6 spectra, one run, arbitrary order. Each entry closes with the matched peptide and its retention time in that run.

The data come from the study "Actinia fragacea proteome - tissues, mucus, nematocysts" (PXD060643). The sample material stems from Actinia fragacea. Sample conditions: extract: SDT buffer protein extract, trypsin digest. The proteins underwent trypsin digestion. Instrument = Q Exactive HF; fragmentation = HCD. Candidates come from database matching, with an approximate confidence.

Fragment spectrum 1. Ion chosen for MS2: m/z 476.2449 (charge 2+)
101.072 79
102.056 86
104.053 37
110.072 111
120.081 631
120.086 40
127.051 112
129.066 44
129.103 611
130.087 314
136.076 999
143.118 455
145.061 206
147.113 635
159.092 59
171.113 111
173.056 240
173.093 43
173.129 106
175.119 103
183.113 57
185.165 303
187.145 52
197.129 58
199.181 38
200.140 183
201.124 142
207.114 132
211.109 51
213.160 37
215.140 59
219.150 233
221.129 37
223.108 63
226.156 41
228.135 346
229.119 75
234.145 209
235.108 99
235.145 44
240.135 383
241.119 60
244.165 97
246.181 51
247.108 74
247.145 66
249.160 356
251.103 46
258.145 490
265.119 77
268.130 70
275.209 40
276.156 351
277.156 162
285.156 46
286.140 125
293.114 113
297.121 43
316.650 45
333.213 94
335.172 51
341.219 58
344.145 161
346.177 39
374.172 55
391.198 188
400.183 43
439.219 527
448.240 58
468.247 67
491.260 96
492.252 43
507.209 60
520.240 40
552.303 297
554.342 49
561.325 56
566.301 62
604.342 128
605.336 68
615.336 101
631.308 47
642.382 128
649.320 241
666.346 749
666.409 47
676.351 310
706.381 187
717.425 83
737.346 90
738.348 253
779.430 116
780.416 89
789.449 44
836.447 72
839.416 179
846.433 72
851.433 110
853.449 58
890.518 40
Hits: {"DGLNLYEK": "very high, 99%"}
What each peak is: 136.076 immonium Y; 666.346 y(5); 147.113 y(1); 129.103 y(1)-H2O; 439.219 y(3); 258.145 a(3); 276.156 y(2); 130.087 y(1)-NH3; 552.303 y(4); 649.320 y(5)-NH3; 173.056 b(2); 145.061 a(2); 391.198 int. NLY; 286.140 b(3); 779.430 y(6); 102.056 immonium E; 836.447 y(7); 268.130 b(3)-H2O; 341.219 int. LNL; 285.156 int. GLN; 400.183 b(4); 520.240 int. NLYE
RT: 34.2 min

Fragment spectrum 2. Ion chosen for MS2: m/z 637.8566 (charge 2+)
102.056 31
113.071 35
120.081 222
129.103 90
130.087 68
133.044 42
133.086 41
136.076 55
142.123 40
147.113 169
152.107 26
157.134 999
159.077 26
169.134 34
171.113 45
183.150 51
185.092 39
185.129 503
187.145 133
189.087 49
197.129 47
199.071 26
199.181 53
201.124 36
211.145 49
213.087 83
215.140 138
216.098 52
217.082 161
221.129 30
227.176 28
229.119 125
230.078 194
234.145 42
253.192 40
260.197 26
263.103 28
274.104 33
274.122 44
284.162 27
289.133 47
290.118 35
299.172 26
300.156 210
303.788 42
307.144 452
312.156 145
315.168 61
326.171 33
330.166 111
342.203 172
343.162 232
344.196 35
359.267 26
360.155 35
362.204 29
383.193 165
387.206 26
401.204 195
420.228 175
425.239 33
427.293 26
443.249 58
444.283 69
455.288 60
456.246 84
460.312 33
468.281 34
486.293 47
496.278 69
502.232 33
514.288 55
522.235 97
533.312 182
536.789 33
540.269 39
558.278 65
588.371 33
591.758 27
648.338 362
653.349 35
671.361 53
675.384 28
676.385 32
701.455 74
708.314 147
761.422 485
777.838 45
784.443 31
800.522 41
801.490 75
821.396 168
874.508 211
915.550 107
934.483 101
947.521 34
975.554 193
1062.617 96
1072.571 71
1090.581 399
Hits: {"ALDTLIDLLC[Carbamidomethyl]K": "very high, 99%"}
What each peak is: 157.134 a(2); 185.129 b(2); 761.422 y(6); 307.144 y(2); 1090.581 y(9); 648.338 y(5); 874.508 y(7); 300.156 b(3); 401.204 b(4); 975.554 y(8); 533.312 y(4); 420.228 y(3); 342.203 int. LID; 147.113 y(1); 383.193 b(4)-H2O; 217.082 int. DT; 312.156 int. LDT-H2O; 215.140 int. TL; 187.145 int. TL-CO; 229.119 int. LD; 330.166 int. LDT; 129.103 y(1)-H2O; 1072.571 y(9)-H2O; 496.278 b(5)-H2O; 130.087 y(1)-NH3; 455.288 int. LIDL; 443.249 int. LDTL; 514.288 b(5); 199.181 int. LI-CO; 189.087 int. DT-CO; 289.133 y(2)-H2O; 486.293 a(5); 197.129 int. TL-H2O; 274.122 int. LC[Carbamidomethyl]; 133.044 immonium C(cam); 201.124 int. LD-CO; 290.118 y(2)-NH3; 502.232 int. DLLC[Carbamidomethyl]; 536.789 y(9)-H2O++; 227.176 int. LI; 387.206 int. LLC[Carbamidomethyl]; 199.071 int. DT-H2O
RT: 75.3 min

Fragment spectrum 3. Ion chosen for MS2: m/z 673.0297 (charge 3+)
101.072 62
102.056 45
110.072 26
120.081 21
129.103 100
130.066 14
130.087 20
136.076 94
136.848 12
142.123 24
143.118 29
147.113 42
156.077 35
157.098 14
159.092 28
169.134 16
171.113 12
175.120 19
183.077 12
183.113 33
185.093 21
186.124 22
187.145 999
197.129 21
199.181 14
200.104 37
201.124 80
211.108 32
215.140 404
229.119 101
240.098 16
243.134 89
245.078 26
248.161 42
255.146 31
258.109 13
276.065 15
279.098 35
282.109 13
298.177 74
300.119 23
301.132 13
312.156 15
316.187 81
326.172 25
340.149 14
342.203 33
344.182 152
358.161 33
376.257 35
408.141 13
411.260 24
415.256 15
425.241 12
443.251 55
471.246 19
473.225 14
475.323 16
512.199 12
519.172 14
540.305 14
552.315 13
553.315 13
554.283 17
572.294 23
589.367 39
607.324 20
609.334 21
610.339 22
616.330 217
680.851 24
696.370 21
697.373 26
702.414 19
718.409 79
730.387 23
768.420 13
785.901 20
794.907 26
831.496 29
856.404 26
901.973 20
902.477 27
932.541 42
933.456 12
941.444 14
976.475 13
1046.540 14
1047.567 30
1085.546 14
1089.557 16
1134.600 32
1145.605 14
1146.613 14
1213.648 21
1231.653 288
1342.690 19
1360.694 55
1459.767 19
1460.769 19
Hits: {"TITLEVEPSDTIENVKTK": "very high, 99%"}
What each peak is: 187.145 a(2); 215.140 b(2); 1231.653 y(11); 616.330 y(11)++; 344.182 int. TLE; 229.119 int. EV; 129.103 y(1)-H2O; 243.134 int. LE; 316.187 b(3); 201.124 int. EV-CO; 718.409 y(6); 298.177 b(3)-H2O; 443.251 int. TLEV; 1360.694 y(12); 102.056 immonium E; 248.161 y(2); 932.541 y(8); 147.113 y(1); 589.367 y(5); 376.257 y(3); 342.203 int. LEV; 358.161 int. EVE; 1134.600 y(10); 211.108 int. EV-H2O; 1047.567 y(9); 831.496 y(7); 902.477 y(16)++ isotope; 794.907 y(14)++; 326.172 int. VEP; 411.260 b(4)-H2O; 680.851 y(12)++; 300.119 int. PSD; 730.387 y(13)++; 185.093 int. PS; 197.129 b(2)-H2O; 1213.648 y(11)-H2O; 785.901 y(14)-H2O++; 130.087 y(1)-NH3; 901.973 y(16)++; 607.324 y(11)-H2O++; 1460.769 y(13) isotope; 1459.767 y(13); 471.246 int. LEVE; 1342.690 y(12)-H2O; 475.323 y(4); 540.305 b(5)-H2O; 340.149 int. EVE-H2O; 157.098 int. PS-CO; 1085.546 b(10); 768.420 b(7)-H2O; 282.109 int. PSD-H2O
RT: 46.4 min

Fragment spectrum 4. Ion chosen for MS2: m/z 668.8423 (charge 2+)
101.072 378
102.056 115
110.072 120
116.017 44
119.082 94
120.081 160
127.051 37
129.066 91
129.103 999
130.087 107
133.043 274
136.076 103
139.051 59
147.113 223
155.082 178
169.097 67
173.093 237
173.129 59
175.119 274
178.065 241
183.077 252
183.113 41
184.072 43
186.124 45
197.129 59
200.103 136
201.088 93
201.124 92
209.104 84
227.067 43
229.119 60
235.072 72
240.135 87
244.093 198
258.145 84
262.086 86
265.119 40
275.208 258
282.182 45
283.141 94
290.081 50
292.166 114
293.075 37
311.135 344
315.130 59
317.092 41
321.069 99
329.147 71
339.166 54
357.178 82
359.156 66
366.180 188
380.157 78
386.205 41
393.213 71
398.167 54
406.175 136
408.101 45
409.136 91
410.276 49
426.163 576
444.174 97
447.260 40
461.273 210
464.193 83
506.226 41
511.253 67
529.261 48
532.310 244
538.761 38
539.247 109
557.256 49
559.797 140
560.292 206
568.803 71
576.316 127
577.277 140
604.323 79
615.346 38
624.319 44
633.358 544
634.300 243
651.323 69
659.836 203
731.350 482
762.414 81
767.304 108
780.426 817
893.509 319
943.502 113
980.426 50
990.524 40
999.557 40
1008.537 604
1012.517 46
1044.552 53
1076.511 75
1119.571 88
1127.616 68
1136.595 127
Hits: {"EAQDLFTAGEKK": "very high, 99%"}
What each peak is: 129.103 y(1)-H2O; 780.426 y(7); 1008.537 y(9); 426.163 b(4)-H2O; 633.358 y(6); 101.072 immonium Q; 311.135 b(3)-H2O; 893.509 y(8); 275.208 y(2); 183.077 b(2)-H2O; 532.310 y(5); 173.093 a(2); 147.113 y(1); 461.273 y(4); 560.292 y(10)-NH3++; 659.836 precursor-H2O++; 244.093 int. QD; 120.081 immonium F; 559.797 y(10)-H2O++; 200.103 int. AQ; 1136.595 y(10); 102.056 a(1); 539.247 b(5)-H2O; 130.087 y(1)-NH3; 444.174 b(4); 201.088 b(2); 201.124 int. DL-CO; 129.066 int. AG; 1119.571 y(10)-NH3; 240.135 int. EK-H2O; 258.145 int. EK; 357.178 int. QDL; 762.414 y(7)-H2O; 604.323 y(11)++; 568.803 y(10)++; 329.147 b(3); 359.156 int. TAGE; 229.119 int. DL; 315.130 int. AQD; 557.256 b(5); 529.261 a(5); 386.205 int. AGEK; 447.260 y(8)++; 990.524 y(9)-H2O; 615.346 y(6)-H2O
RT: 23.0 min

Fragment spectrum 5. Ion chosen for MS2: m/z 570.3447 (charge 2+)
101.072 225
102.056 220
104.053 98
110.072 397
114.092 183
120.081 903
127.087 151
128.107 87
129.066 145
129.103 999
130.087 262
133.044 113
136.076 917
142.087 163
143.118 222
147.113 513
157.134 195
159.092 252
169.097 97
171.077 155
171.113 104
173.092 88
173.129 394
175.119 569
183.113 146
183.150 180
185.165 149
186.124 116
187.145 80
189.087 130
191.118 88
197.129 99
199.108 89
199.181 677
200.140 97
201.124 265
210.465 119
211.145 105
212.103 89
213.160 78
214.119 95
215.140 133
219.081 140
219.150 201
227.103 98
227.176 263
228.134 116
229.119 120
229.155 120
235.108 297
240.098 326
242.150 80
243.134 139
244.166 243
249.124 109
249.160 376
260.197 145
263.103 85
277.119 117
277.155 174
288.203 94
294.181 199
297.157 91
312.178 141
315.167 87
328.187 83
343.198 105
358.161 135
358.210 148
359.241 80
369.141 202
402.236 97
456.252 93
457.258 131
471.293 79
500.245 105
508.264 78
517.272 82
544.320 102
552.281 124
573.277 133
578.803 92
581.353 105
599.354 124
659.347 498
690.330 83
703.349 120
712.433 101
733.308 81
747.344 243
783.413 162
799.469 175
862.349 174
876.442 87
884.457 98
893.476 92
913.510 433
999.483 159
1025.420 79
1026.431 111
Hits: {"ILNSIQLNPK": "very high, 99%"}
What each peak is: 129.103 y(1)-H2O; 199.181 a(2); 147.113 y(1); 913.510 y(8); 227.176 b(2); 130.087 y(1)-NH3; 244.166 y(2); 101.072 immonium Q; 799.469 y(7); 358.210 y(3); 457.258 y(8)++; 599.354 y(5); 712.433 y(6); 471.293 y(4)
RT: 38.4 min

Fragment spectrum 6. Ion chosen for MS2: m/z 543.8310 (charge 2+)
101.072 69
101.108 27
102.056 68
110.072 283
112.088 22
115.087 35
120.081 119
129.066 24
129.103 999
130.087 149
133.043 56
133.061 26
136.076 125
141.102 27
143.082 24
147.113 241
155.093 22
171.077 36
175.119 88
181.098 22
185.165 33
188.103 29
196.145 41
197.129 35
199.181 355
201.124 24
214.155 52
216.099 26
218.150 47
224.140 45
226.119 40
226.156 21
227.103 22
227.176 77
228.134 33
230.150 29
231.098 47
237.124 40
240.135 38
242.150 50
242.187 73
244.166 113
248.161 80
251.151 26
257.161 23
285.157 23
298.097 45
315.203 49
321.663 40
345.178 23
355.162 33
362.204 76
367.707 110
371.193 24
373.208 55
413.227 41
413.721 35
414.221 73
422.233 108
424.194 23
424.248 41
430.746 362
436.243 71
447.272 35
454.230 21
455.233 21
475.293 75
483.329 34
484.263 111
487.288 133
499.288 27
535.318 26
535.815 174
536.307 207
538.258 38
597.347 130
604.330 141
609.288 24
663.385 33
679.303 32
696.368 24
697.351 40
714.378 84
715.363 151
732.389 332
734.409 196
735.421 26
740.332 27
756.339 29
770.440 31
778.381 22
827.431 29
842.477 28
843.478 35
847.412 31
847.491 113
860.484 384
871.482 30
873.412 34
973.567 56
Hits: {"LLKQELNTK": "very high, 99%"}
What each peak is: 129.103 y(1)-H2O; 860.484 y(7); 430.746 y(7)++; 199.181 a(2); 732.389 y(6); 147.113 y(1); 715.363 y(6)-NH3; 130.087 y(1)-NH3; 604.330 y(5); 487.288 y(8)++; 422.233 y(7)-NH3++; 714.378 y(6)-H2O; 248.161 y(2); 227.176 b(2); 362.204 y(3); 101.072 immonium Q; 102.056 immonium E; 973.567 y(8); 483.329 b(4); 230.150 y(2)-H2O; 842.477 y(7)-H2O; 101.108 immonium K; 499.288 int. LKQE; 535.318 precursor-NH3++; 371.193 int. QEL; 345.178 y(3)-NH3
RT: 13.8 min